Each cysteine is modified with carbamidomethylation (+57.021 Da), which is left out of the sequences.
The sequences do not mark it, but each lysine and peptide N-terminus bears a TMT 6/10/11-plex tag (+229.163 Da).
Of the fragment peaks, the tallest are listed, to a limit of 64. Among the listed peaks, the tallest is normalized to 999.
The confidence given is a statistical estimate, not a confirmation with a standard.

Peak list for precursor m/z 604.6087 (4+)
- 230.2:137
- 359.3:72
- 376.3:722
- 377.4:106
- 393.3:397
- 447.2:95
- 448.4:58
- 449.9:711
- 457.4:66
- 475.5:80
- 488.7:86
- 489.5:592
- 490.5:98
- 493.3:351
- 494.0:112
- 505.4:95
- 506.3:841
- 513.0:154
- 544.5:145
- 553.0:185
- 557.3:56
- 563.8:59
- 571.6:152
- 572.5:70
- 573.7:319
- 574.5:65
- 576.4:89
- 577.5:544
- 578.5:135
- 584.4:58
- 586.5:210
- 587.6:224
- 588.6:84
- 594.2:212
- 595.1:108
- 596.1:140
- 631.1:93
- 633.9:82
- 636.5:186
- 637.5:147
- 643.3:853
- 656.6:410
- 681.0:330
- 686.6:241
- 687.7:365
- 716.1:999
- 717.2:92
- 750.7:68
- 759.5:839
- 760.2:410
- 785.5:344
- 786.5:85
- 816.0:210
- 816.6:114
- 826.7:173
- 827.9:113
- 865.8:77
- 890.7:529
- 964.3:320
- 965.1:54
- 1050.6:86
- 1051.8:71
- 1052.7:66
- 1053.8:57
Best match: AVGTQVISGIRPDQQFIK (confidence 99%)
Modified residues: only the fixed ones
Molecular formula: C103[13C]8H185N27[15N]2O30
Calculated monoisotopic mass: 2414.4051 Da
Precursor error: +0.2 ppm
Intensity explained: 50%
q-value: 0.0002
Neutral mass: 2414.406 Da
Order taken from the database: A1-G3, T4-Q5, P12-Q14
Matched peaks: y1 (376.3), y2 (489.5), y3 (636.5), y7^2+ (553.0), y8^2+ (631.1), y9^2+ (687.7), y10^2+ (716.1), y11^2+ (759.5), y12^2+ (816.0), y13^2+ (865.8), y13^3+ (577.5), b3 (457.4), b5 (686.6), b6 (785.5), b11^2+ (656.6), b14^2+ (826.7), b15^2+ (890.7), b16^2+ (964.3), y1-NH3 (359.3), y11-H2O^2+ (750.7), b9-H2O^2+ (513.0), y1 iso1 (377.4), y2 iso1 (490.5), b6 iso1 (786.5)

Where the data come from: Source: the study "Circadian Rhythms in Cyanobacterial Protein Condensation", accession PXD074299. The material is from Synechococcus elongatus PCC 7942 = FACHB-805. Experimental condition: strain: PCC 7942; time: dusk; extract: insoluble pellet fraction. Enzymatic digestion was performed using trypsin. Instrument: Orbitrap Fusion Lumos, CID. Fragment m/z values are accurate only to about 0.5.